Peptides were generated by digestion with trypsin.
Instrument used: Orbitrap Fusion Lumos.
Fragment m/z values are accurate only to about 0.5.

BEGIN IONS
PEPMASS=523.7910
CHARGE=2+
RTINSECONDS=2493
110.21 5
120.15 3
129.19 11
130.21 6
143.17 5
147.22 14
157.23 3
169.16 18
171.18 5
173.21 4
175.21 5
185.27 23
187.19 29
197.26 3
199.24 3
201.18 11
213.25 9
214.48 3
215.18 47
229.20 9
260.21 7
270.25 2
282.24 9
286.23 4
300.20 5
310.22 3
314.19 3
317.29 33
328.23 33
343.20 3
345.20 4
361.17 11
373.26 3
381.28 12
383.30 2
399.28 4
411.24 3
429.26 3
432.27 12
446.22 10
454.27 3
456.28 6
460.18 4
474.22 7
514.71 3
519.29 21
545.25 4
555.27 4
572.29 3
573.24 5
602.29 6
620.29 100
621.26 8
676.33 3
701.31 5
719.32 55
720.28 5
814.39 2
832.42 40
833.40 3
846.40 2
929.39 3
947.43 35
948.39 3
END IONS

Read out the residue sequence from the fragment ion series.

The precursor at m/z 523.7910 with charge 2+ has a neutral mass of 1045.567 Da.

y ladder, read from the C-terminal end, beginning with water plus a proton (19.018):
y1 147.22: +128.20 = K/Q
y2 260.21: +112.99 = L/I
y3 317.29: +57.08 = G
y4 432.27: +114.98 = D
y5 519.29: +87.02 = S
y6 620.29: +101.00 = T
y7 719.32: +99.03 = V
y8 832.42: +113.10 = L/I
y9 947.43: +115.01 = D
Spacing between the final y ion and MH+: 99.14 = V

b series, read from the N-terminus, starting from a proton (1.007):
b2 215.18: +214.17 = tentatively D + V, or L/I + T, order unknown
b3 328.23: +113.05 = L/I

The matching peptide is VDLVTSDGIK; 1045.566 Da is its calculated mass. The masses do not tell L from I or K from Q, so that choice is not read from the ladders.

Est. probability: 0.99
Peaks accounted for: 147.22 [y1], 260.21 [y2], 317.29 [y3], 432.27 [y4], 519.29 [y5], 620.29 [y6], 719.32 [y7], 832.42 [y8], 947.43 [y9], 215.18 [b2], 328.23 [b3], 129.19 [y1-H2O], 602.29 [y6-H2O], 701.31 [y7-H2O], 814.39 [y8-H2O], 197.26 [b2-H2O], 310.22 [b3-H2O], 187.19 [a2], 399.28 [a4], 621.26 [y6 isotope], 720.28 [y7 isotope], 833.40 [y8 isotope], 948.39 [y9 isotope]